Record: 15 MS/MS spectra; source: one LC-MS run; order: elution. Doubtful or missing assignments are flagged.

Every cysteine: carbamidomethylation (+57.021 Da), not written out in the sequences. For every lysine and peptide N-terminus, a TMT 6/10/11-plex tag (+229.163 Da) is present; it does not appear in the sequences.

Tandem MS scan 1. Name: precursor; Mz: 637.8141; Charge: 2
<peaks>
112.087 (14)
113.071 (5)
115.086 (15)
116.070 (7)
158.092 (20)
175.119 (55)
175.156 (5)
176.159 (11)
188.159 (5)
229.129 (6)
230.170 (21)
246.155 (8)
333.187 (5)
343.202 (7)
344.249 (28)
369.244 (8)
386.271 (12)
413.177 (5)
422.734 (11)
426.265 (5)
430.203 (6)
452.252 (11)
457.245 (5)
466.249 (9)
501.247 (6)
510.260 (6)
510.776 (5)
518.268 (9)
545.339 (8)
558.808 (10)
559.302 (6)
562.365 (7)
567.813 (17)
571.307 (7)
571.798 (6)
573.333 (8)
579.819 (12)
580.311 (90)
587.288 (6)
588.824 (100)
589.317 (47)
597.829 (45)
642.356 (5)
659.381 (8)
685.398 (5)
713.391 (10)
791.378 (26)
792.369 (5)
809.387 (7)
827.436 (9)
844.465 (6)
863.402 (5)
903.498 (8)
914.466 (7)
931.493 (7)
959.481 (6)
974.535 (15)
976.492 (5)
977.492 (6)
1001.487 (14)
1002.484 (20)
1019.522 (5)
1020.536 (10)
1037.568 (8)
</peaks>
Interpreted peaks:
175.119	y1
246.155	y2
333.187	y3
518.268	y5
386.271	b1
158.092	y1-NH3
229.129	y2-NH3
430.203	y4-NH3
587.288	y6-H3PO4
791.378	y8-H3PO4
426.265	b2-NH3
573.333	b3-NH3
659.381	b4-H3PO4
844.465	b6-H3PO4
422.734	b6-H3PO4²⁺
931.493	b7-H3PO4
466.249	b7-H3PO4²⁺
562.365	a3
588.824	precursor-H3PO4²⁺
112.087	imm R-NH3
230.170	whole tag
Leading candidate: RGFS[Phospho]ANSAR
Posterior probability: 0.99
Also possible: nothing close

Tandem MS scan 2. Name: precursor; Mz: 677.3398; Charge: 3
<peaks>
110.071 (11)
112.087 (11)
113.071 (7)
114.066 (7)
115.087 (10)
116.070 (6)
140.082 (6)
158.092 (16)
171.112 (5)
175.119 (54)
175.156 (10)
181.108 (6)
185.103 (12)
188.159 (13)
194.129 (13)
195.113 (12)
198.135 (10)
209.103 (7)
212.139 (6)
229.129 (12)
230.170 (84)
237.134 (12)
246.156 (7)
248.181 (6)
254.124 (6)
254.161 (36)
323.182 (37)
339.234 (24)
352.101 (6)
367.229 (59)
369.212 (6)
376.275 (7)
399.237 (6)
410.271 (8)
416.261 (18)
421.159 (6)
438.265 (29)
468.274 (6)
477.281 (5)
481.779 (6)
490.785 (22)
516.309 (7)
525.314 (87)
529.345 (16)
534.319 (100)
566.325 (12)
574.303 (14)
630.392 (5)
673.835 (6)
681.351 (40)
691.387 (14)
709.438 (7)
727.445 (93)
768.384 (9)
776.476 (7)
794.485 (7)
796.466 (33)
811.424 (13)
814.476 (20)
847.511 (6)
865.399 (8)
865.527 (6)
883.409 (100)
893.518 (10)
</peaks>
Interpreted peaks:
175.119	y1
246.156	y2
416.261	y4
529.345	y5
630.392	y6
727.445	y7
574.303	y10²⁺
367.229	b1
438.265	b2
566.325	b3
681.351	b4
768.384	b5
883.409	b6
158.092	y1-NH3
229.129	y2-NH3
399.237	y4-NH3
709.438	y7-H2O
796.466	y8-H3PO4
525.314	y10-H3PO4²⁺
865.399	b6-H2O
339.234	a1
410.271	a2
171.112	int(LG)
254.161	int(PR)
369.212	int(PTLG)
421.159	int(PRS[Phospho])
110.071	imm H
112.087	imm R-NH3
230.170	whole tag
Leading candidate: HAQDSDPRS[Phospho]PTLGIAR
Posterior probability: 0.99
Also possible: nothing close

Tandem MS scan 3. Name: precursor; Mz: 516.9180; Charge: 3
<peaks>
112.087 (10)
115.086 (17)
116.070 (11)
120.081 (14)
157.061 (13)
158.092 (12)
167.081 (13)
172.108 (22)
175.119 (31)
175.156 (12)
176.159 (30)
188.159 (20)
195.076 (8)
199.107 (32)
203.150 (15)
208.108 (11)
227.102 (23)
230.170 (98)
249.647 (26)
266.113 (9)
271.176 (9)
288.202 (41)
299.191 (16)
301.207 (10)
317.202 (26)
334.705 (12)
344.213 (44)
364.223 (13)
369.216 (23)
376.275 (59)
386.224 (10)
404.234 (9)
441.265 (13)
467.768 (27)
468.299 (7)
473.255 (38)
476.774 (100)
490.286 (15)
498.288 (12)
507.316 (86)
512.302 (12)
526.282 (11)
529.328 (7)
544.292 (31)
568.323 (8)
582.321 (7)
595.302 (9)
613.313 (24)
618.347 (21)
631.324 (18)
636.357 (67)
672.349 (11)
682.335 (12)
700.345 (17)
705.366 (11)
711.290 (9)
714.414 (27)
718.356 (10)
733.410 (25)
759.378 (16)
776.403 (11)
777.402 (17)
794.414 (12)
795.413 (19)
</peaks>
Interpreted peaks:
376.275	y1
507.316	y2
636.357	y3
733.410	y4
317.202	b1
404.234	b2
490.286	y2-NH3
618.347	y3-H2O
386.224	b2-H2O
473.255	b3-H3PO4
544.292	b4-H3PO4
631.324	b5-H3PO4
711.290	b5-H2O
718.356	b6-H3PO4
230.170	whole tag
Leading candidate: SSS[Phospho]ASSPEMK
Posterior probability: 0.90
Also possible: nothing close

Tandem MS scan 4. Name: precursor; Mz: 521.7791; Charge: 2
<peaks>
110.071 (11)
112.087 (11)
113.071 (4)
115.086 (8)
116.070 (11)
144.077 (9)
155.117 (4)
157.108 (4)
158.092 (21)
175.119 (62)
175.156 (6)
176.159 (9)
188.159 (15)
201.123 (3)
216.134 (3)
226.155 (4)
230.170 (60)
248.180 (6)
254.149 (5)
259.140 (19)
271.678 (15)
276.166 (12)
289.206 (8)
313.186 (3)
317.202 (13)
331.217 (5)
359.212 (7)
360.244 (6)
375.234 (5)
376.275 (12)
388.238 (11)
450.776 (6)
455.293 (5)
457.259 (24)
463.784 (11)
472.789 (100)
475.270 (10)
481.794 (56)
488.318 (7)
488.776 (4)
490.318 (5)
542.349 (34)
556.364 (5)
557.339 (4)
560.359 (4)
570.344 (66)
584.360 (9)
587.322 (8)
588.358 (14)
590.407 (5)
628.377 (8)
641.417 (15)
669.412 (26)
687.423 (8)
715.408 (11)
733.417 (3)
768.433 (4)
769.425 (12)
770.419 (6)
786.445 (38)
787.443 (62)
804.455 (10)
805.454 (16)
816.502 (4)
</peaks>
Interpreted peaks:
175.119	y1
276.166	y2
375.234	y3
488.318	y4
317.202	b1
388.238	b2
157.108	y1-H2O
158.092	y1-NH3
259.140	y2-NH3
557.339	y5-H3PO4
628.377	y6-H3PO4
457.259	b3-H3PO4
570.344	b4-H3PO4
669.412	b5-H3PO4
289.206	a1
360.244	a2
472.789	precursor-H3PO4²⁺
201.123	int(VT)
112.087	imm R-NH3
230.170	whole tag
Leading candidate: SAS[Phospho]LVTR
Posterior probability: 0.99
Also possible: nothing close

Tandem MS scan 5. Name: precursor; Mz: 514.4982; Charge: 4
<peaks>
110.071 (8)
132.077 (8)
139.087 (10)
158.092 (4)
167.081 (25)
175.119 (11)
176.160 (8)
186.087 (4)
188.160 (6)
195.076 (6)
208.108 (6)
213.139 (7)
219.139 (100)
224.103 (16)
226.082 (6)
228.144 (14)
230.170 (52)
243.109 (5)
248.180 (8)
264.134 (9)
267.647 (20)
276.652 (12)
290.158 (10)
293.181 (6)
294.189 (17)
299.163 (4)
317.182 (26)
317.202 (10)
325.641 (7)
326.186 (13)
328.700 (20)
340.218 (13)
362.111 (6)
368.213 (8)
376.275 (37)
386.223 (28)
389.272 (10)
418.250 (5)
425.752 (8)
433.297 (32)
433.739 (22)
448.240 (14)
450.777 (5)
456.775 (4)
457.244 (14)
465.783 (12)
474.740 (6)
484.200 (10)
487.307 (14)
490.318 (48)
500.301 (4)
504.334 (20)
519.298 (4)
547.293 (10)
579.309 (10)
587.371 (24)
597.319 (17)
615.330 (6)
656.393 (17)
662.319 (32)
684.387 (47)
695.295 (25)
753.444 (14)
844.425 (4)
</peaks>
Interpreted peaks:
376.275	y1
433.297	y2
490.318	y3
587.371	y4
294.189	y4²⁺
474.740	y7²⁺
317.202	b1
484.200	b2
695.295	b4
656.393	y5-H3PO4
328.700	y5-H3PO4²⁺
753.444	y6-H3PO4
425.752	y7-H3PO4²⁺
386.223	b2-H3PO4
597.319	b4-H3PO4
362.111	int(PPS[Phospho])
230.170	whole tag
Leading candidate: SS[Phospho]PNVANQPPS[Phospho]PGGK
Posterior probability: 0.98
Also possible: nothing close

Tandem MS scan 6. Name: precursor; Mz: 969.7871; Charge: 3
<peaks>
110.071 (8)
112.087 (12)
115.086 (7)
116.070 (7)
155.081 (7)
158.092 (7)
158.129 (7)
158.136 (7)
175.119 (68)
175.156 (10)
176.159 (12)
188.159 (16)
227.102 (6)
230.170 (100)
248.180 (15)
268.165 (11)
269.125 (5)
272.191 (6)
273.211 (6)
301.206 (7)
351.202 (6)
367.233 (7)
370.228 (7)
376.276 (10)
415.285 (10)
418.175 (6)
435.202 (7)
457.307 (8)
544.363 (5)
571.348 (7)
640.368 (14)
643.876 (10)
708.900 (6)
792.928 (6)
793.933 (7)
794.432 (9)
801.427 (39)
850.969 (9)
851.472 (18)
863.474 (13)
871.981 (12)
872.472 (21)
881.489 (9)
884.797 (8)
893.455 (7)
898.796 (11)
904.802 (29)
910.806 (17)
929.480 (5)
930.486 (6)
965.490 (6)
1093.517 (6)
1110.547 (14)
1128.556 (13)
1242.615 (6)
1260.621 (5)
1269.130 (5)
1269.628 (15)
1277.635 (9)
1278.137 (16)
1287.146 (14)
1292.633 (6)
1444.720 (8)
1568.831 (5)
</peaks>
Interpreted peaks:
175.119	y1
435.202	y3
801.427	y7
929.480	y8
643.876	y9²⁺
301.206	b1
457.307	b2
571.348	b3
158.092	y1-NH3
418.175	y3-NH3
893.455	y14-H3PO4²⁺
640.368	b4-H3PO4
273.211	a1
268.165	int(PGL)
367.233	int(PGLV)
112.087	imm R-NH3
230.170	whole tag
930.486	y8 13C
Leading candidate: ARNS[Phospho]GTQS[Phospho]DGEEKQPGLVMER
Posterior probability: 0.70
Also possible: ARNSGT[Phospho]QS[Phospho]DGEEKQPGLVMER (0.15); ARNS[Phospho]GT[Phospho]QSDGEEKQPGLVMER (0.10)
These differ only in where the modification sits.

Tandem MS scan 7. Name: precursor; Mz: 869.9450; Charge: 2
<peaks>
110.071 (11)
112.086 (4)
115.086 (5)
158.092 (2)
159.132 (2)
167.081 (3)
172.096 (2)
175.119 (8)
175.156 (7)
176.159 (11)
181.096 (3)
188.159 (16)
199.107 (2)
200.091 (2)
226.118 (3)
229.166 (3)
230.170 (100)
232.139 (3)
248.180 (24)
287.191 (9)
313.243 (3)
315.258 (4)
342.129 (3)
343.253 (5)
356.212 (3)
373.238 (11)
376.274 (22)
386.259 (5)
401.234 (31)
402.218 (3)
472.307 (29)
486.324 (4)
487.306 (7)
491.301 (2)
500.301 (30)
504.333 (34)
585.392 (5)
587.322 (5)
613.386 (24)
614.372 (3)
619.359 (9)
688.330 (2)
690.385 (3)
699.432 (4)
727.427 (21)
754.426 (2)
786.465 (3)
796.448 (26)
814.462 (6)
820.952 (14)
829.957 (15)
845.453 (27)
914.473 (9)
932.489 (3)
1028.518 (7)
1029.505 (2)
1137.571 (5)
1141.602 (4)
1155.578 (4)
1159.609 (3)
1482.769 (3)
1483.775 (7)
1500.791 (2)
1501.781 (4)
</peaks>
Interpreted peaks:
376.274	y1
504.333	y2
619.359	y3
845.453	y5
287.191	b1
401.234	b2
500.301	b3
613.386	b4
727.427	b5
486.324	y2-H2O
487.306	y2-NH3
914.473	y6-H3PO4
1028.518	y7-H3PO4
1141.602	y8-H3PO4
796.448	b6-H3PO4
1137.571	b9-H3PO4
373.238	a2
472.307	a3
585.392	a4
699.432	a5
820.952	precursor-H3PO4²⁺
342.129	int(PED)
230.170	whole tag
Leading candidate: GNVLNS[Phospho]PEDQK
Posterior probability: 0.99
Also possible: nothing close

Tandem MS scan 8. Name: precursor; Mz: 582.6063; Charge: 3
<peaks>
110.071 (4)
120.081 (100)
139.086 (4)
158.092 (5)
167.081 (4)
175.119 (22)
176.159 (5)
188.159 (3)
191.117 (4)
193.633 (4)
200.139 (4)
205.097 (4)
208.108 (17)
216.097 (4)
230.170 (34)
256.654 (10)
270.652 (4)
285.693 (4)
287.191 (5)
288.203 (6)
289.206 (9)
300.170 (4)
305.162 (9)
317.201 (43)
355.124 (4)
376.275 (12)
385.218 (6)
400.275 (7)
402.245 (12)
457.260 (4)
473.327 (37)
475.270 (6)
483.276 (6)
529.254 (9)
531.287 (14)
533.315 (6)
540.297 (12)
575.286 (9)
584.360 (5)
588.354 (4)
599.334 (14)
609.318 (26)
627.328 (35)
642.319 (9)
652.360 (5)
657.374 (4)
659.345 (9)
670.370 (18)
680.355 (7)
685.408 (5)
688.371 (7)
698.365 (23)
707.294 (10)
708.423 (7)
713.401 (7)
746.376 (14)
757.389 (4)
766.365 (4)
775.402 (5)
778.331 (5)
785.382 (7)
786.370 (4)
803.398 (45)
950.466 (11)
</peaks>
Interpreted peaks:
175.119	y1
288.203	y2
402.245	y3
531.287	y4
659.345	y5
746.376	y6
803.398	y7
950.466	y8
317.201	b1
158.092	y1-NH3
385.218	y3-NH3
642.319	y5-NH3
785.382	y7-H2O
786.370	y7-NH3
483.276	b3-H3PO4
540.297	b4-H3PO4
627.328	b5-H3PO4
707.294	b5-H2O
698.365	b6-H3PO4
778.331	b6-H2O
289.206	a1
205.097	int(FG)
216.097	int(SQ)
120.081	imm F
230.170	whole tag
Leading candidate: SPS[Phospho]GSAFGSQENLR
Posterior probability: 0.95
Also possible: nothing close

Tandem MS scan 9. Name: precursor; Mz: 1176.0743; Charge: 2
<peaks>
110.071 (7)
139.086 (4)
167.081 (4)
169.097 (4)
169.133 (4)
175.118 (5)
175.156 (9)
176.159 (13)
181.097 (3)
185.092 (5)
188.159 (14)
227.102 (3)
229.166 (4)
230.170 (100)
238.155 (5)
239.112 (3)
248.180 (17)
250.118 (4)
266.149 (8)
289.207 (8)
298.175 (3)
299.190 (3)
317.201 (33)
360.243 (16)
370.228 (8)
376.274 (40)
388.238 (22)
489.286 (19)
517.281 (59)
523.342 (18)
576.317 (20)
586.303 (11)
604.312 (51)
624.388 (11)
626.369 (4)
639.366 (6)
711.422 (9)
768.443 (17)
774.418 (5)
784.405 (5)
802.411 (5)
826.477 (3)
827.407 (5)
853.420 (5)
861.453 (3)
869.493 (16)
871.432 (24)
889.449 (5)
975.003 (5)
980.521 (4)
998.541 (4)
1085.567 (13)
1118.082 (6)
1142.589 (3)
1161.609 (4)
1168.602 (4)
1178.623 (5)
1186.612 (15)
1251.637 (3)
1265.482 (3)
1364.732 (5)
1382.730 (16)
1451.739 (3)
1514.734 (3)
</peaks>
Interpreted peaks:
376.274	y1
523.342	y2
624.388	y3
711.422	y4
768.443	y5
869.493	y6
998.541	y7
1085.567	y8
1186.612	y9
1382.730	y11
317.201	b1
388.238	b2
517.281	b3
604.312	b4
802.411	b6
980.521	y7-H2O
1364.732	y11-H2O
370.228	b2-H2O
586.303	b4-H2O
784.405	b6-H2O
871.432	b7-H3PO4
1168.602	b10-H3PO4
289.207	a1
360.243	a2
489.286	a3
576.317	a4
774.418	a6
167.081	int(SP-H2O)
185.092	int(SP)
298.175	int(PVT)
230.170	whole tag
Leading candidate: SAESPTS[Phospho]PVTSETGSTFK
Posterior probability: 0.80
Also possible: SAESPTSPVTS[Phospho]ETGSTFK (0.15)
These differ only in where the modification sits.

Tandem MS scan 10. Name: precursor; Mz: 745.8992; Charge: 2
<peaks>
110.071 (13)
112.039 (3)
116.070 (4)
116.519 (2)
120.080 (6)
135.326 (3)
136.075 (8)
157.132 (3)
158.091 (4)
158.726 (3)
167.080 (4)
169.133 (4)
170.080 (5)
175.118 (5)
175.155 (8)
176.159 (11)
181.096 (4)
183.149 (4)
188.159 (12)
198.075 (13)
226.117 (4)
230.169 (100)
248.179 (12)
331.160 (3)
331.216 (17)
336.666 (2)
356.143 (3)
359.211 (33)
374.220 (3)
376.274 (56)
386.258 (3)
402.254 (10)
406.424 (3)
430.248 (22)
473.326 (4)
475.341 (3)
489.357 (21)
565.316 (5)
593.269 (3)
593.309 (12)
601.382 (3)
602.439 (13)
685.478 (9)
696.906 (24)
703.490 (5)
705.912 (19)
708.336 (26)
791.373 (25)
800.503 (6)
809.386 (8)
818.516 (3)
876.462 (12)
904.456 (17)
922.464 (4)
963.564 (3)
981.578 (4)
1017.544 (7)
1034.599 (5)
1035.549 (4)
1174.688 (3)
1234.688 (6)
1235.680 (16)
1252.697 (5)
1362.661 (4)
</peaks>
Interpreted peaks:
376.274	y1
489.357	y2
602.439	y3
359.211	b1
430.248	b2
593.309	b3
708.336	b4
685.478	y4-H3PO4
800.503	y5-H3PO4
963.564	y6-H3PO4
1034.599	y7-H3PO4
791.373	b5-H3PO4
904.456	b6-H3PO4
1017.544	b7-H3PO4
331.216	a1
402.254	a2
565.316	a3
696.906	precursor-H3PO4²⁺
136.075	imm Y
230.169	whole tag
Leading candidate: EAYDT[Phospho]LIK
Posterior probability: 0.99
Also possible: nothing close

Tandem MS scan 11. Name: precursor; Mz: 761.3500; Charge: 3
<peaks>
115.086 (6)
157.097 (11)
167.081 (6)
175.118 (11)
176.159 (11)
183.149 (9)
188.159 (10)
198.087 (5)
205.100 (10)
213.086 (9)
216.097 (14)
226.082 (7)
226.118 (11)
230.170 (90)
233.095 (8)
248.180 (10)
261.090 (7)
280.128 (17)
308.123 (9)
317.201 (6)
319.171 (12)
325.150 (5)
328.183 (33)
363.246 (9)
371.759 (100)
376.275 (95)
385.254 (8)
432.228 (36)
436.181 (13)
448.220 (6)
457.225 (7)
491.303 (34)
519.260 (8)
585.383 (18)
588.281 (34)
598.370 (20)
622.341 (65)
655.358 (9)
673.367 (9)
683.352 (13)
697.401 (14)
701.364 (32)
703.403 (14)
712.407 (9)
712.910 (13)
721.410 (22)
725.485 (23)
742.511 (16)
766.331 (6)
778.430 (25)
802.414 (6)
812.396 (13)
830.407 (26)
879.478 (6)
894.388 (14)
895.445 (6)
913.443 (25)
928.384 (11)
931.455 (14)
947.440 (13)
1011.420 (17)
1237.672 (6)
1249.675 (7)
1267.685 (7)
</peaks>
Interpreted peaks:
376.275	y1
491.303	y2
622.341	y3
721.410	y4
778.430	y5
879.478	y6
317.201	b1
432.228	b2
519.260	b3
928.384	b6
703.403	y4-H2O
588.281	b4-H3PO4
701.364	b5-H3PO4
830.407	b6-H3PO4
931.455	b7-H3PO4
1011.420	b7-H2O
230.170	whole tag
Leading candidate: SDSS[Phospho]LETMENTGVMDK
Posterior probability: 0.98
Also possible: nothing close

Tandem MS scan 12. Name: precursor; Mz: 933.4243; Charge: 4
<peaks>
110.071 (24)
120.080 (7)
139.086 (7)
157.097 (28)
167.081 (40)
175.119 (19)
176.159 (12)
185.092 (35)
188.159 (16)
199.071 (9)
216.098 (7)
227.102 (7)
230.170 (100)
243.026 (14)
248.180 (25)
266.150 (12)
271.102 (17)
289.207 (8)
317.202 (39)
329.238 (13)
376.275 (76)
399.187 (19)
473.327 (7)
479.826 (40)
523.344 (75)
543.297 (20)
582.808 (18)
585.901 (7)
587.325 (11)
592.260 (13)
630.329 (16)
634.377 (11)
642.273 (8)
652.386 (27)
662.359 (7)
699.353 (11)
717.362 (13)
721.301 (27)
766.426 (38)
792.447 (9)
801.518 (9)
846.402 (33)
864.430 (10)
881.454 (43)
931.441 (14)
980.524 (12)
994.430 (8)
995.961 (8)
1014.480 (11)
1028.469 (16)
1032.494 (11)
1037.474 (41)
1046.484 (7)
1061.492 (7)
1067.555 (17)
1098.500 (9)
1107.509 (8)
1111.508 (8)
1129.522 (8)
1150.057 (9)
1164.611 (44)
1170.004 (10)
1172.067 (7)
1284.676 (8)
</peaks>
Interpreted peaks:
376.275	y1
523.344	y2
652.386	y3
766.426	y4
881.454	y5
980.524	y6
1067.555	y7
1164.611	y8
582.808	y8²⁺
317.202	b1
543.297	b3
630.329	b4
717.362	b5
846.402	b6
1061.492	b8
994.430	b16²⁺
634.377	y3-H2O
864.430	y5-NH3
699.353	b5-H2O
995.961	b17-H3PO4²⁺
1046.484	b18-H3PO4²⁺
289.207	a1
157.097	int(PS-CO)
167.081	int(PS-H2O)
185.092	int(PS)
216.098	int(SQ)
227.102	int(PE)
399.187	int(PSVD)
642.273	int(PSVDNE)
120.080	imm F
230.170	whole tag
Leading candidate: SPESSESQTS[Phospho]QSESRATTPS[Phospho]LPSVDNEFK
Posterior probability: 0.15
Also possible: SPESSESQTSQS[Phospho]ESRATTPS[Phospho]LPSVDNEFK (0.10); SPESSESQTSQSES[Phospho]RATTPS[Phospho]LPSVDNEFK (0.10); SPESSESQT[Phospho]SQSESRATTPS[Phospho]LPSVDNEFK (0.10); anything else (0.55)
These differ only in where the modification sits.

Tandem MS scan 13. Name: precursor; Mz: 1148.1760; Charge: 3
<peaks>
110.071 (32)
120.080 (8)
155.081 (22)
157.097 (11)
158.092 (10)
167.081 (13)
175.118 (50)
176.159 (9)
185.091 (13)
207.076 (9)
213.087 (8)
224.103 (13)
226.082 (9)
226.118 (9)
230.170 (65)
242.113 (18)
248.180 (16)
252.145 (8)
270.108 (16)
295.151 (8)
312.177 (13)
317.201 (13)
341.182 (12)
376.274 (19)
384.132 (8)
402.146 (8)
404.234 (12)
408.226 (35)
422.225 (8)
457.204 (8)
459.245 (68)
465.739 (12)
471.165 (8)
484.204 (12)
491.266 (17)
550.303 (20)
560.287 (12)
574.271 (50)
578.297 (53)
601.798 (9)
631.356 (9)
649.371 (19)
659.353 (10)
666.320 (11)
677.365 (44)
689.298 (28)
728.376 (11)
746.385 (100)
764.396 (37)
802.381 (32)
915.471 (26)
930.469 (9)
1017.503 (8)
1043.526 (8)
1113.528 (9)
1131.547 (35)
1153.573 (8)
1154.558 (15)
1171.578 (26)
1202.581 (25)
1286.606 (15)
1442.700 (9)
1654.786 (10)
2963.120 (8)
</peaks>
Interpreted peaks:
175.118	y1
312.177	y2
459.245	y3
574.271	y4
689.298	y5
802.381	y6
915.471	y7
1043.526	y8
1171.578	y9
1286.606	y10
1442.700	y12
1654.786	y14
317.201	b1
404.234	b2
491.266	b3
578.297	b4
677.365	b5
764.396	b6
158.092	y1-NH3
295.151	y2-NH3
1153.573	y9-H2O
1154.558	y9-NH3
560.287	b4-H2O
659.353	b5-H2O
746.385	b6-H2O
930.469	b8-H3PO4
1017.503	b9-H3PO4
1131.547	b10-H3PO4
1202.581	b11-H3PO4
550.303	a4
649.371	a5
155.081	int(PG)
157.097	int(GV)
167.081	int(SP-H2O)
185.091	int(SP)
213.087	int(PD)
224.103	int(PGS-H2O)
226.118	int(APG)
242.113	int(PGS)
270.108	int(PDG)
402.146	int(PGSC)
484.204	int(PDGVD)
110.071	imm H
120.080	imm F
230.170	whole tag
Leading candidate: SSSSVSPS[Phospho]SNAPGSCSPDGVDQQLLDDFHR
Posterior probability: 0.75
Also possible: SSSSVSPSS[Phospho]NAPGSCSPDGVDQQLLDDFHR (0.15); SSSSVS[Phospho]PSSNAPGSCSPDGVDQQLLDDFHR (0.05)
These differ only in where the modification sits.

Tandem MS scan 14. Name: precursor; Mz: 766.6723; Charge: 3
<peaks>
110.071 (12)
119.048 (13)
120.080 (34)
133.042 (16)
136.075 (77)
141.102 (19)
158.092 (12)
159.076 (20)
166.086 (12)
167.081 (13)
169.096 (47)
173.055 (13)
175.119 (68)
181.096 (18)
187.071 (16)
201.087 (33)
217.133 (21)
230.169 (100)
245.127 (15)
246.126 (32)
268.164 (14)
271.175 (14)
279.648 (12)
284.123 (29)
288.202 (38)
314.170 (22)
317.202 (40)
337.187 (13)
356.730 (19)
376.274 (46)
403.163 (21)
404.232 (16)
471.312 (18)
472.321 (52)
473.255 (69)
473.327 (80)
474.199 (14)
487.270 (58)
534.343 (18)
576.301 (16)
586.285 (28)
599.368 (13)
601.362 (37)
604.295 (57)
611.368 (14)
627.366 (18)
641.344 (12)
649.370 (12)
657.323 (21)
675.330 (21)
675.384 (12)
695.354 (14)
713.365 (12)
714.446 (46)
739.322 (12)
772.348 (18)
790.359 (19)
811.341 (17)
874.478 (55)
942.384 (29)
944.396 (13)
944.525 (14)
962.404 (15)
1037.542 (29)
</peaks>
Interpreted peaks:
175.119	y1
288.202	y2
472.321	y4
601.362	y5
714.446	y6
874.478	y7
1037.542	y8
317.202	b1
404.232	b2
158.092	y1-NH3
271.175	y2-NH3
473.255	b3-H3PO4
604.295	b4-H3PO4
675.330	b5-H3PO4
790.359	b6-H3PO4
962.404	b8-H3PO4
314.170	int(LEA)
403.163	int(CLE)
474.199	int(CLEA)
133.042	imm C(cam)
136.075	imm Y
230.169	whole tag
Leading candidate: SSS[Phospho]MADGDNSYCLEAIIR
Posterior probability: 0.95
Also possible: nothing close

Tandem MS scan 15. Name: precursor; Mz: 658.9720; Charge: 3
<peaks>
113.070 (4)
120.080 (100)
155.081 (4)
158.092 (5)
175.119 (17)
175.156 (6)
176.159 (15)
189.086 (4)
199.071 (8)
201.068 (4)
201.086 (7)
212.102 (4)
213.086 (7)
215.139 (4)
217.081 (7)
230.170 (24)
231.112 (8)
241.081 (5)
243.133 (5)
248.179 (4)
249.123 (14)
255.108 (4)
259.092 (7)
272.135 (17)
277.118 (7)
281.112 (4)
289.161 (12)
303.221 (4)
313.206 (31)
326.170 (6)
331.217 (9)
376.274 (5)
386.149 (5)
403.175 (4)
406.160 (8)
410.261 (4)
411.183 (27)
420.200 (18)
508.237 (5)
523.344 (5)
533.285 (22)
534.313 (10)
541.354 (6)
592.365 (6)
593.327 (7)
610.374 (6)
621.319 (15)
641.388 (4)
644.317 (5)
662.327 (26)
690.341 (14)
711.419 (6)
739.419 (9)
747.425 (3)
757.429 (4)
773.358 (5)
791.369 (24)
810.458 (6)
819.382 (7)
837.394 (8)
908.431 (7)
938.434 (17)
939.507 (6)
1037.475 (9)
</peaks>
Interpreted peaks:
175.119	y1
289.161	y2
420.200	y3
533.285	y4
662.327	y5
791.369	y6
938.434	y7
411.183	b1
508.237	b2
621.319	b3
837.394	b5
908.431	b6
1037.475	b7
158.092	y1-NH3
272.135	y2-NH3
403.175	y3-NH3
644.317	y5-H2O
773.358	y6-H2O
410.261	b2-H3PO4
523.344	b3-H3PO4
610.374	b4-H3PO4
690.341	b4-H2O
739.419	b5-H3PO4
819.382	b5-H2O
810.458	b6-H3PO4
593.327	a3
189.086	int(SE-CO)
199.071	int(SE-H2O)
201.086	int(EA)
215.139	int(EI-CO)
217.081	int(SE)
241.081	int(EE-H2O)
243.133	int(EI)
249.123	int(EF-CO)
259.092	int(EE)
277.118	int(EF)
406.160	int(EFE)
120.080	imm F
230.170	whole tag
Leading candidate: T[Phospho]PLSEAEFEEIMNR
Posterior probability: 0.99
Also possible: nothing close

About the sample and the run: Derived from Homo sapiens. Sample details: strain: KKU-213; material: biliary tract cancer cells; extract: IMAC phosphopeptide enrichment. Digested with trypsin. The mass spectrometer used for acquisition was Q Exactive.